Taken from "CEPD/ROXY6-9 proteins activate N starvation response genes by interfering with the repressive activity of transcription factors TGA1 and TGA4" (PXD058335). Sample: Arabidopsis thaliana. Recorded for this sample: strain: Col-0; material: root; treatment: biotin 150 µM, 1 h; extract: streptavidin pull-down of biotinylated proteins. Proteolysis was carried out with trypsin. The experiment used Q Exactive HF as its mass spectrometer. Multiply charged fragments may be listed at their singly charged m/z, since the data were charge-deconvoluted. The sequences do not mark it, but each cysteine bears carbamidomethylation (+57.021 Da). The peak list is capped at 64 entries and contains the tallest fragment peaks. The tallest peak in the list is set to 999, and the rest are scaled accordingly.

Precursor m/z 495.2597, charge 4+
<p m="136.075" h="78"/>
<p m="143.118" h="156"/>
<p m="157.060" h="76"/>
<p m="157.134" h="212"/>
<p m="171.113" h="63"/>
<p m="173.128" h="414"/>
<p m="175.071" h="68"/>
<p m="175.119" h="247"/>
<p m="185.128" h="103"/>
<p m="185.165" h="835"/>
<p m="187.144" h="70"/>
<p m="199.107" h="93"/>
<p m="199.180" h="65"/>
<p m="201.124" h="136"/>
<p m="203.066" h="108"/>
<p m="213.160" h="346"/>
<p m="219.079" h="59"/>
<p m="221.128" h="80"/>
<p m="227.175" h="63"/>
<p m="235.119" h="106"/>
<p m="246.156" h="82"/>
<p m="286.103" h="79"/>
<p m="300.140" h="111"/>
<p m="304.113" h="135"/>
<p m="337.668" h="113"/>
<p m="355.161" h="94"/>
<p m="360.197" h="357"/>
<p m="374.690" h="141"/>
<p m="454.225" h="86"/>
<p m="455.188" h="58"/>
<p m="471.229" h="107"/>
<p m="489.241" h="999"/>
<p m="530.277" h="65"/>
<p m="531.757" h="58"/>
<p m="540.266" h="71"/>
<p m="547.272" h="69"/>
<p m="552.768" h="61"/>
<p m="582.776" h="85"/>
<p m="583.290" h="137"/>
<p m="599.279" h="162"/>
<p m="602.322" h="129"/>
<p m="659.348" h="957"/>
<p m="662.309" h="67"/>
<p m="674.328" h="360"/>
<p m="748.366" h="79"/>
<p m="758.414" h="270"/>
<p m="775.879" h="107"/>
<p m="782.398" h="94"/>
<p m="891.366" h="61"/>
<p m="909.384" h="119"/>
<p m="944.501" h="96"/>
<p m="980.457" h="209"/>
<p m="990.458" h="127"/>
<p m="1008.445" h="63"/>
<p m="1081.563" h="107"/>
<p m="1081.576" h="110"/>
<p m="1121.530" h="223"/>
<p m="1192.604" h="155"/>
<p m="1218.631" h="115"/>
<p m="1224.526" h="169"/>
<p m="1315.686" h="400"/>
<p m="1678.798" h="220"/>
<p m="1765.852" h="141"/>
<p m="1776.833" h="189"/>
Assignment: VLSDTFPHHSVVGIENAR [confident]
Elemental formula: C87H136N26O27
Calculated monoisotopic mass: 1977.0068 Da
Precursor mass error: +1.4 ppm
Explained intensity: 63%
Neutral mass: 1977.010 Da
Stretches of unproven order: V1-L2, T5-F6
Fragment assignments: GI-CO internal = 143.12, GI internal = 171.11, LS-CO internal = 173.13, SD-CO internal = 175.07, y1 = 175.12, a2 = 185.17, LS internal = 201.12, SD internal = 203.07, b2 = 213.16, PH internal = 235.12, y2 = 246.16, SDT-H2O internal = 286.10, SDT internal = 304.11, y3 = 360.20, y4-H2O = 471.23, y4 = 489.24, y5 = 602.32, y6 = 659.35, y7 = 758.41, y14^2+ = 782.40, y9 = 944.50, y10 = 1081.58, b10 = 1121.53, y11 = 1218.63, y12 = 1315.69, y15 = 1678.80, y16 = 1765.85